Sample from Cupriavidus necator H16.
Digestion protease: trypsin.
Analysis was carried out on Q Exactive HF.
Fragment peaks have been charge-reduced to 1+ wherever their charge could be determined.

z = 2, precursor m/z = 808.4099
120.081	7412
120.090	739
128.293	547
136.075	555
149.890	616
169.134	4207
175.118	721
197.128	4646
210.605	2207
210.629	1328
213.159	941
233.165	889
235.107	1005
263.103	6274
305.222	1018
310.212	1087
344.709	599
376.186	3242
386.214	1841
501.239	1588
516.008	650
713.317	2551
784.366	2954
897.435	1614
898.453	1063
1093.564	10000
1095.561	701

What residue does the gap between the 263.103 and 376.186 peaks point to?
The gap is 113.083, which matches leucine or isoleucine (L/I), residue mass 113.084.

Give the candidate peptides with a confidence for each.
FDLFPVIAPDDNPR
How sure: near certain, 99%

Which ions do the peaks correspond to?
175.118 (y1), 386.214 (y3), 501.239 (y4), 713.317 (y6), 784.366 (y7), 897.435 (y8), 1093.564 (y10), 263.103 (b2), 376.186 (b3), 235.107 (a2), 169.134 (PV-28 internal), 197.128 (PV internal), 213.159 (VI internal), 310.212 (PVI internal), 120.081 (immonium F)

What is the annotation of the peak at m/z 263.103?
The signal at m/z 263.103 corresponds to b2, namely the first 2 residues (FD), charge 1+.

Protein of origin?
LysR family transcriptional regulator (H16_A1020, Q0KCV9), residues 5 to 18.

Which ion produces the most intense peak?
mz=1093.564; ion=y10; description=the last 10 residues (PVIAPDDNPR), charge 1+

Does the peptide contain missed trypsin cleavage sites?
None were missed.